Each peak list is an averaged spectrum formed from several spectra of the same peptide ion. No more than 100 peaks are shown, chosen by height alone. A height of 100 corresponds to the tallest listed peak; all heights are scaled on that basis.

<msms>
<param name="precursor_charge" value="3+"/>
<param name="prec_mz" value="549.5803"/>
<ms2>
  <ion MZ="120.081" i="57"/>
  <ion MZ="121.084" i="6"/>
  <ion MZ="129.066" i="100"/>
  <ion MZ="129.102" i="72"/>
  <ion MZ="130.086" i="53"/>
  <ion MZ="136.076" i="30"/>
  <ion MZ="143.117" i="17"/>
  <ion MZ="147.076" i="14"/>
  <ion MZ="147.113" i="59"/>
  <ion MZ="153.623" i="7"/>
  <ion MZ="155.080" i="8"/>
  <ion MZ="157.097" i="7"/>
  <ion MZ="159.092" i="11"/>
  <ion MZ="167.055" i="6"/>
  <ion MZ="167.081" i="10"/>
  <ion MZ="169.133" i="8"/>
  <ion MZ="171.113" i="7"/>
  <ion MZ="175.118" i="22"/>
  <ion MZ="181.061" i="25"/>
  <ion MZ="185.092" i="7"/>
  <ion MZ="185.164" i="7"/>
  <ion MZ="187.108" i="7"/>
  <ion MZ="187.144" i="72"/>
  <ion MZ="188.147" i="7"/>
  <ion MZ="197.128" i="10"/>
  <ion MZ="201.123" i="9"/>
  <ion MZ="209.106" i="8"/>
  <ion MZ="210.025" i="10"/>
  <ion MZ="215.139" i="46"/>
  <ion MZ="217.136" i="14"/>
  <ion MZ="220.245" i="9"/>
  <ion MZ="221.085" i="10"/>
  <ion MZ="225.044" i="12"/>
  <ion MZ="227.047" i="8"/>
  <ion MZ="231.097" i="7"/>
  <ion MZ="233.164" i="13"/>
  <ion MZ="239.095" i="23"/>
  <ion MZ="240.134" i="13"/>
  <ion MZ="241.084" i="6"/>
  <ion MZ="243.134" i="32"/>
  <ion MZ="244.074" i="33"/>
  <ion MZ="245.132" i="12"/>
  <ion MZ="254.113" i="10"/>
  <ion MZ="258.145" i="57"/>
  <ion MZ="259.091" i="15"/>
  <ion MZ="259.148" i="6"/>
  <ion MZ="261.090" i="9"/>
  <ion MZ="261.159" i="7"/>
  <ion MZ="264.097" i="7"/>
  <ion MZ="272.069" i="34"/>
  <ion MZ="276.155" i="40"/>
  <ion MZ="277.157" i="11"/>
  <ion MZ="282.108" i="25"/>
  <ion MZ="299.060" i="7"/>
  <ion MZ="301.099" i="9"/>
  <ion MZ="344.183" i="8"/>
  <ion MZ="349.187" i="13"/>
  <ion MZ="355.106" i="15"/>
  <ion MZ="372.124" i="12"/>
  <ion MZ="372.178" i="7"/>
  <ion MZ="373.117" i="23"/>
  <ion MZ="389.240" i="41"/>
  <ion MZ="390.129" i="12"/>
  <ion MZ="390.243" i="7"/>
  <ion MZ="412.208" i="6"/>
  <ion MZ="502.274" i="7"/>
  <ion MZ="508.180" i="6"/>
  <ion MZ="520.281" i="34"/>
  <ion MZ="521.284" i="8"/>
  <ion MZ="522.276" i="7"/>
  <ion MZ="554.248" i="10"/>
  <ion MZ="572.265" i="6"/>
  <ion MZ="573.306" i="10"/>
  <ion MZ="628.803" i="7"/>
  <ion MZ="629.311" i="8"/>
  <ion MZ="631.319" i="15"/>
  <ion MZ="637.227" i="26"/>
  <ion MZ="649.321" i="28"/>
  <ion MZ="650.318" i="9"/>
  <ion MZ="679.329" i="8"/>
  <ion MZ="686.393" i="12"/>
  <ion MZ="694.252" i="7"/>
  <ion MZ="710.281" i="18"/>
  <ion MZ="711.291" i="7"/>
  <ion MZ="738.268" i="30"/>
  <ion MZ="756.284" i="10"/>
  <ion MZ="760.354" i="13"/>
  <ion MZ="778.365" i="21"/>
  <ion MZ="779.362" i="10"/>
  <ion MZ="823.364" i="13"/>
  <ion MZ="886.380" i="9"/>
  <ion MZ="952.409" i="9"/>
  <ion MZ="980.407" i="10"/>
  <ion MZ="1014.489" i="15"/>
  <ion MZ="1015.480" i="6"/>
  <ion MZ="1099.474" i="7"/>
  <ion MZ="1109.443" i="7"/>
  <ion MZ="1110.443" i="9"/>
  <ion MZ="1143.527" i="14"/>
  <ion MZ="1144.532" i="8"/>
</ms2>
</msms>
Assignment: EC[Carbamidomethyl]TLETLEEMLEK + a sodium ion in place of a proton (+21.982 Da) (site open), 0.99
Explained peaks:
| m/z | ion |
|---|---|
| 129.102 | y1-H2O |
| 130.086 | y1-NH3 |
| 147.113 | y1 |
| 258.145 | y2-H2O |
| 259.148 | y2-H2O isotope |
| 272.069 | b2-H2O |
| 276.155 | y2 |
| 277.157 | y2 isotope |
| 344.183 | int. TLE |
| 372.124 | int. EEM-H2O |
| 372.178 | int. LEE |
| 373.117 | b3-H2O |
| 389.240 | y3 |
| 390.129 | int. EEM |
| 390.243 | y3 isotope |
| 502.274 | y4-H2O |
| 520.281 | y4 |
| 521.284 | y4 isotope |
| 572.265 | y9++ |
| 628.803 | y10++ |
| 629.311 | y10++ isotope |
| 631.319 | y5-H2O |
| 637.227 | b5-H2O |
| 649.321 | y5 |
| 650.318 | y5 isotope |
| 679.329 | y11++ |
| 738.268 | b6-H2O |
| 756.284 | b6 |
| 760.354 | y6-H2O |
| 778.365 | y6 |
| 779.362 | y6 isotope |
| 980.407 | b8-H2O |
| 1109.443 | b9-H2O |
| 1110.443 | b9-H2O isotope |
| 1143.527 | y9 |
| 1144.532 | y9 isotope |

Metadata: The sample under study is from Escherichia coli. Method used for fragmentation: HCD.